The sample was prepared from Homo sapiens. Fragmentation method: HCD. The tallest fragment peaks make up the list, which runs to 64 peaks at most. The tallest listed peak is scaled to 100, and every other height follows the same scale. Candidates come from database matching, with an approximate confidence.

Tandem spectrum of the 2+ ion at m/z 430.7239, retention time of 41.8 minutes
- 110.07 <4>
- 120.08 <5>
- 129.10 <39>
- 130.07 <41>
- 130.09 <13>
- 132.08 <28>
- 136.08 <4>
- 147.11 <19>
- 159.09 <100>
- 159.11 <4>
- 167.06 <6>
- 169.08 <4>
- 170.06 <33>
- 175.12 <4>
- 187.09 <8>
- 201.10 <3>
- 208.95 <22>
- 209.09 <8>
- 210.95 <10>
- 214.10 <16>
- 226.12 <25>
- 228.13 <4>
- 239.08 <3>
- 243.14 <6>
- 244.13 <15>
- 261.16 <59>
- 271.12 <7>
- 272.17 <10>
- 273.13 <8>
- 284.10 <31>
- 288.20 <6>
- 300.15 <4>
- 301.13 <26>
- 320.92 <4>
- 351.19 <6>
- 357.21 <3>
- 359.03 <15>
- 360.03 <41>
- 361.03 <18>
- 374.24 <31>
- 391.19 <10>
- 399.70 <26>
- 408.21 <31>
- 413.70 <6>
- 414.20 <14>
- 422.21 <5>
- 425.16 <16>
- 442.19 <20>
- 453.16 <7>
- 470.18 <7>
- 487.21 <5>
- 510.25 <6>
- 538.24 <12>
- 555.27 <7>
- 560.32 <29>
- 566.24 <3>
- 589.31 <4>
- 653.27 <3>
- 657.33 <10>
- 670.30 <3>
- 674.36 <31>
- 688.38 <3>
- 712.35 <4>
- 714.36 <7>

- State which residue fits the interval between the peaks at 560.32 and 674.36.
  Spacing 114.04 -> asparagine (N), residue mass 114.04.

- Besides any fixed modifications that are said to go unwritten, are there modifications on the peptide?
  No, nothing to report.

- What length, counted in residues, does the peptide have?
  A total of 6 residues.

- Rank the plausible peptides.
  WNWINK - highly likely, 95%

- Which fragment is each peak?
  y1-H2O (129.10), y1-NH3 (130.09), y1 (147.11), imm(W) (159.09), internal IN (228.13), y2-H2O (243.14), y2-NH3 (244.13), y2 (261.16), a2 (273.13), b2-NH3 (284.10), b2 (301.13), y3-NH3 (357.21), y3 (374.24), p-NH3²⁺ (422.21), b3-NH3 (470.18), b3 (487.21), y4 (560.32), y5-NH3 (657.33), y5 (674.36)

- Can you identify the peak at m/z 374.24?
  The m/z 374.24 peak is y3, meaning the last 3 residues (INK), charge 1+.

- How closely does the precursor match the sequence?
  We calculate m/z 430.7243, so the error is -1.0 ppm.